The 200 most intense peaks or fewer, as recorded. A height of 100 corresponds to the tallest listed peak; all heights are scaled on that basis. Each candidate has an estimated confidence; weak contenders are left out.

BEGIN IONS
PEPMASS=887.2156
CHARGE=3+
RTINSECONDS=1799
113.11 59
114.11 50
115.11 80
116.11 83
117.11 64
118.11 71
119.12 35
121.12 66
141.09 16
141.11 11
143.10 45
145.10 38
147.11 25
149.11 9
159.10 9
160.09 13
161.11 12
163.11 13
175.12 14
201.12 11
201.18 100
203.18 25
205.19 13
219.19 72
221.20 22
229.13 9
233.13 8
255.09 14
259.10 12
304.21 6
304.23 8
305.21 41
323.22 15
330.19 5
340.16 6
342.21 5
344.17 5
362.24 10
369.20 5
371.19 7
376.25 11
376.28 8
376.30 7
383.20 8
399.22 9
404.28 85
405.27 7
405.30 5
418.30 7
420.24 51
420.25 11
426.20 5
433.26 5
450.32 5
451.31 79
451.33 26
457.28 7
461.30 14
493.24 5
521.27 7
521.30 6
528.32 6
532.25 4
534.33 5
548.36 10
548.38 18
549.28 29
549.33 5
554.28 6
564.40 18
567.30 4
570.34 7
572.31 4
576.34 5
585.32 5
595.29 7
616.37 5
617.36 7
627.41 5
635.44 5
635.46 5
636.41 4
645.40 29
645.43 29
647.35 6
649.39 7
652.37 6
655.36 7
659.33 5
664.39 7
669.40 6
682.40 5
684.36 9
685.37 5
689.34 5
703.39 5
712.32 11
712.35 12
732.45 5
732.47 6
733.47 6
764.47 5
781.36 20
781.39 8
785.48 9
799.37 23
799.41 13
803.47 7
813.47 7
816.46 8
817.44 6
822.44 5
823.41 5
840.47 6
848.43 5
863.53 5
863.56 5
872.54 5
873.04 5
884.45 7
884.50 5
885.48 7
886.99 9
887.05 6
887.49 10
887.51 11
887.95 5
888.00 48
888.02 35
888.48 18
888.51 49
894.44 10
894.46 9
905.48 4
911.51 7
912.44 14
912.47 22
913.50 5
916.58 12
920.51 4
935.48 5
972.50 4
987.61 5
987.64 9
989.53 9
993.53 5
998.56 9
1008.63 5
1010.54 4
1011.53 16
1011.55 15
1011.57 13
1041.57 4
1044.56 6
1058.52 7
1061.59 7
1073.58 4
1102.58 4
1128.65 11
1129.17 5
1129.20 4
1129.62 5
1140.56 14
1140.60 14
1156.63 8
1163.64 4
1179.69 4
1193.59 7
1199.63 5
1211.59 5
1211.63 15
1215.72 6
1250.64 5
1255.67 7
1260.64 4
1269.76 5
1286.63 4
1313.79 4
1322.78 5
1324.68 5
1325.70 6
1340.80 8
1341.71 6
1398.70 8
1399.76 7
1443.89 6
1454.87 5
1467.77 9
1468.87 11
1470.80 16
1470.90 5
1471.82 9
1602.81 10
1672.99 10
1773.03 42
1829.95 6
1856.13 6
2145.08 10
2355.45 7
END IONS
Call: [iTRAQ8plex]-VPDAPK[iTRAQ8plex]PVFLAIASPPK[iTRAQ8plex] (0.90)
Chemical formula: C105[13C]21H207N28[15N]3O30
Explained intensity: 31%
Backbone bonds with an ion: 9 of 16
Measured neutral mass: 2658.625 Da
Stretches of unproven order: P2-K6, V8-L10, I12-A13
Explained peaks: tag reporter at 113.11; tag reporter at 114.11; tag reporter at 115.11; tag reporter at 116.11; tag reporter at 117.11; tag reporter at 118.11; tag reporter at 119.12; tag reporter at 121.12; intact tag at 305.21; a(1) at 376.28; b(1) at 404.28; y(1) at 451.31; y(2) at 548.38; y(3) at 645.43; b(4)-H2O at 669.40; y(4) at 732.45; y(5)-H2O at 785.48; b(11)-H2O²⁺ at 863.53; b(11)²⁺ at 872.54; b(11)²⁺ M+1 at 873.04; y(6) at 916.58; y(7) at 987.61; b(7) at 1313.79; y(11) at 1443.89; b(10) at 1672.99

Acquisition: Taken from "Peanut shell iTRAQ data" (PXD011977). Derived from Arachis hypogaea. The sample: run type: fraction series; material: shell; extract: high-pH reversed-phase peptide fraction; itraq channels: mixed treatment conditions. Protease: trypsin. The measurements were made on TripleTOF 5600.